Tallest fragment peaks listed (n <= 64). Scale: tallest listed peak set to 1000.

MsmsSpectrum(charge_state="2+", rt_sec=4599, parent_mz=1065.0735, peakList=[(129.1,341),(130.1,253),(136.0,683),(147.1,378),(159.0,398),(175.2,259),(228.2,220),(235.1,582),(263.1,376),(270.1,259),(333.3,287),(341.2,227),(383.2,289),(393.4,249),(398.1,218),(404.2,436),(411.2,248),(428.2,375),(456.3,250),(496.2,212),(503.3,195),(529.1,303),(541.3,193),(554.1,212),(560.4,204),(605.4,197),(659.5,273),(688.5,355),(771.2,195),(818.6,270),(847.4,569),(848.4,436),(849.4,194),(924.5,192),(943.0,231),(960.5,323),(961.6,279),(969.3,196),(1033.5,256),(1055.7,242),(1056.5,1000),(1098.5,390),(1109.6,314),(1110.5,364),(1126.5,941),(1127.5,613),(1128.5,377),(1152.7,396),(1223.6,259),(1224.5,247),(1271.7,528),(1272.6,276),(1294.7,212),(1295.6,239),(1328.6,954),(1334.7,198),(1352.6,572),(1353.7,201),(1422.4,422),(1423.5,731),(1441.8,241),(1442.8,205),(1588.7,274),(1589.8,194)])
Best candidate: QEGIIFIGPPSSAIRDMGIK
P(correct): 0.90
Modifications: none
Molecular formula: C95H157N25O28S
Calculated mass: 2128.1351 Da
Mass error: -1.2 ppm
Explained intensity: 25%
Cleavages seen: 6 of 19
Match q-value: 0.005
Protein match: Methylcrotonoyl-CoA carboxylase subunit alpha, mitochondrial (Mccc1, Q99MR8)
Measured neutral mass: 2128.132 Da
Order taken from the database: Q1-I4, P9-I19
Peak labels: 1056.5 [precursor-H2O(2+)], 1328.6 [y13], 1271.7 [y12], 147.1 [y1], 428.2 [b4], 688.5 [b6], 129.1 [y1-H2O], 1272.6 [y12 iso1], 1588.7 [y15], 411.2 [b4-NH3], 1441.8 [y14], 1442.8 [y14 iso1], 1589.8 [y15 iso1], 541.3 [b5]

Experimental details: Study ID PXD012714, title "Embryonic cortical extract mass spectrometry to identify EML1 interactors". The specimen is from Mus musculus. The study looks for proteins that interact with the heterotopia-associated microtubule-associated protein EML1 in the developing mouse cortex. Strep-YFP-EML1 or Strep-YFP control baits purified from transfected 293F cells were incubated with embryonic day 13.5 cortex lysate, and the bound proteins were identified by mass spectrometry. Sample details: strain: Swiss; material: embryonic cerebral cortex lysate; time: embryonic day 13.5; extract: Strep-Tactin pull-down, on-bead tryptic digest. Proteolytic enzyme: trypsin. Instrument: Orbitrap Fusion, HCD. Expect fragment mass errors of up to 0.5 m/z.